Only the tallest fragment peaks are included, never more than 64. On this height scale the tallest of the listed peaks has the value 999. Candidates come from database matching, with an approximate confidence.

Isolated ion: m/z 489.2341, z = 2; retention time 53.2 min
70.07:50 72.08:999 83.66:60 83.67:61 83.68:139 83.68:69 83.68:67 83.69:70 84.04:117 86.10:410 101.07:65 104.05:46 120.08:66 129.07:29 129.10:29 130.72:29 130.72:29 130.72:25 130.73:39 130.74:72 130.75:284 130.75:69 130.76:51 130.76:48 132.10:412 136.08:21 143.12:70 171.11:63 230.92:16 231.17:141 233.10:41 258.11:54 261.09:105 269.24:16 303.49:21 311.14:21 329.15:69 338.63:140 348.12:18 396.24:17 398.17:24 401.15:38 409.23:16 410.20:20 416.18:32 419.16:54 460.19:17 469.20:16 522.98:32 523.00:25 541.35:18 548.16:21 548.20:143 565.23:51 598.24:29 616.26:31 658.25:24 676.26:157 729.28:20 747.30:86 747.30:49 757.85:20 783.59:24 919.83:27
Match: MESAEQAVL
Confidence: confident, 99%
Alternatives: none found
Elemental formula: C40H68N10O16S | Theoretical neutral mass: 976.4535 Da | Error: +0.1 ppm | Intensity explained: 62% | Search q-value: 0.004 | Protein: Drebrin (DBN1, Q16643) | Position in protein: 424-432
Peaks accounted for:
72.08	immonium V
84.04	immonium E-H2O
86.10	immonium L/I
101.07	immonium Q
104.05	immonium M
132.10	y_1
143.12	AV-CO internal
171.11	AV internal
231.17	y_2
233.10	a_2
258.11	EQ internal
261.09	b_2
311.14	AEQ-H2O internal
329.15	AEQ internal
348.12	b_3
401.15	b_4-H2O
416.18	SAEQ internal
419.16	b_4
548.20	b_5
658.25	b_6-H2O
676.26	b_6
729.28	b_7-H2O
747.30	b_7

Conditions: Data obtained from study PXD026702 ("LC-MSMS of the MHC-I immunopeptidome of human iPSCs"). Sampled organism(s): Homo sapiens. There was no protease digestion in this experiment. Spectrometer: Q Exactive HF.